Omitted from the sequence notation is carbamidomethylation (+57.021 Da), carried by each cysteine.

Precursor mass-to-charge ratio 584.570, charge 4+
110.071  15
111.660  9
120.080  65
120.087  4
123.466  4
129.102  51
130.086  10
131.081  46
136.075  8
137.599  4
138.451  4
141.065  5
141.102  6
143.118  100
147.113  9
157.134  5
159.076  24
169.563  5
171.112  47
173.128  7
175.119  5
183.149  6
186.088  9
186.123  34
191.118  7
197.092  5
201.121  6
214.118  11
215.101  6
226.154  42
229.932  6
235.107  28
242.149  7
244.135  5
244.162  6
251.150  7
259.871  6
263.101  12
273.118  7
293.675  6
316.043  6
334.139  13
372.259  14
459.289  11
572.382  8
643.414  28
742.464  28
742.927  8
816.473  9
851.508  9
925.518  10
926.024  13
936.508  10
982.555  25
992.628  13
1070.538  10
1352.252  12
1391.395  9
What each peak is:
147.113,y1
372.259,y3
459.289,y4
572.382,y5
643.414,y6
992.628,y9
742.464,y13++
851.508,y15++
982.555,y17++
159.076,b2
273.118,b3
129.102,y1-H2O
130.086,y1-NH3
141.065,b2-H2O
131.081,a2
334.139,internal DFA
110.071,Imm-H
120.080,Imm-F
136.075,Imm-Y
Rank 1: SANVDFAFSLYKHLVALSPKK
Estimated probability: 90%
Runners-up: none
Elemental formula: C110H171N27O29 | Calculated monoisotopic mass: 2334.2736 Da | Matched intensity: 44% | Backbone bonds with an ion: 11 of 20 | Protein match: Corticosteroid-binding globulin (SERPINA6, P08185) | Residues: 41-61 | Order taken from the database: S1-A2, D5-F6, A7-F8, S9-K12, H13-V15, P19-K20

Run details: The specimen is from Homo sapiens. Fragment ions were generated by HCD.